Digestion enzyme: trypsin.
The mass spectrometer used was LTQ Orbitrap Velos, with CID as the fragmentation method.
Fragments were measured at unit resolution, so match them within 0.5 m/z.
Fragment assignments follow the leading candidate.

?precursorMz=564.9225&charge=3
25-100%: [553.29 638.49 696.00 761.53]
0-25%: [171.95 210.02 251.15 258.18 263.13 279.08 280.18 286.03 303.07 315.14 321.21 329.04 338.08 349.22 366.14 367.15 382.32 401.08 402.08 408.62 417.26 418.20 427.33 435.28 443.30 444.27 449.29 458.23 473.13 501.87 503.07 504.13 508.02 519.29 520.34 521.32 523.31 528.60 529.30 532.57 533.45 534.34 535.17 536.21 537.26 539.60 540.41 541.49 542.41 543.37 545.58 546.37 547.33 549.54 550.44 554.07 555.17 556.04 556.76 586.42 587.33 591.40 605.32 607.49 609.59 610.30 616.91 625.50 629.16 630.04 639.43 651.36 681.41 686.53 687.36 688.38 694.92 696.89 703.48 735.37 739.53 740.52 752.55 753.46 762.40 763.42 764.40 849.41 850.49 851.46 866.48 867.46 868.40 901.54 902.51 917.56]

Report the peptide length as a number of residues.
15 residues in total.

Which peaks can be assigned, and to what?
444.27 (y4), 545.58 (y9++), 638.49 (y11++), 696.00 (y12++), 761.53 (y13++), 508.02 (y13+++), 546.37 (y14+++), 171.95 (b2), 303.07 (b3)

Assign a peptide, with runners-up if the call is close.
GNMDGESWKEDPLSK - 0.99

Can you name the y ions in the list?
y4, y9, y11, y12, y13 and y14.